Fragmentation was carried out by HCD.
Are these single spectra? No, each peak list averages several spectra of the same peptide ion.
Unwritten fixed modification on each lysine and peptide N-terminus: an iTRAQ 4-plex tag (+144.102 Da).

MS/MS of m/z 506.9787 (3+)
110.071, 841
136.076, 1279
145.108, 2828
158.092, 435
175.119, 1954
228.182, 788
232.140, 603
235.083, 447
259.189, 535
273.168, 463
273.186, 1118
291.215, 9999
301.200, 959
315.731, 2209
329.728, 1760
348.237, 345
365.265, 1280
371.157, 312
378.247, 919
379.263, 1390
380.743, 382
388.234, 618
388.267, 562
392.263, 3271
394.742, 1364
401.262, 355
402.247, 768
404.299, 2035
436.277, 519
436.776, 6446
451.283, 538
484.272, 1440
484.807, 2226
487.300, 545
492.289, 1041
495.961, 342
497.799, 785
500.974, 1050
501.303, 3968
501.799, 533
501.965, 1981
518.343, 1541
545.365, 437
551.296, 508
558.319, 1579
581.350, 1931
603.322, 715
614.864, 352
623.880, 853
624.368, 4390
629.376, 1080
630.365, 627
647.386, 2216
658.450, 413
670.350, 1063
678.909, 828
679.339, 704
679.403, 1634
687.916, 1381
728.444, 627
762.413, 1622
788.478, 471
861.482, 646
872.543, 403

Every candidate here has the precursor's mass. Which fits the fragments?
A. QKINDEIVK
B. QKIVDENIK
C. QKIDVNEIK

Select B (QKIVDENIK).

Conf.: almost certain
Peak annotations: whole tag = 145.108, b1 = 273.168, b2^2+ = 273.186, y1 = 291.215, b3^2+ = 329.728, b4^2+ = 379.263, y2 = 404.299, b5^2+ = 436.776, b6-H2O^2+ = 492.289, precursor-H2O^3+ = 500.974, b6^2+ = 501.303, b6^2+ M+1 = 501.799, y3 = 518.343, b2 = 545.365, b7^2+ = 558.319, b8^2+ = 614.864, y8^2+ = 623.880, y4-H2O = 629.376, y4-NH3 = 630.365, y4 = 647.386, b3 = 658.450, y5 = 762.413, y6 = 861.482, b5 = 872.543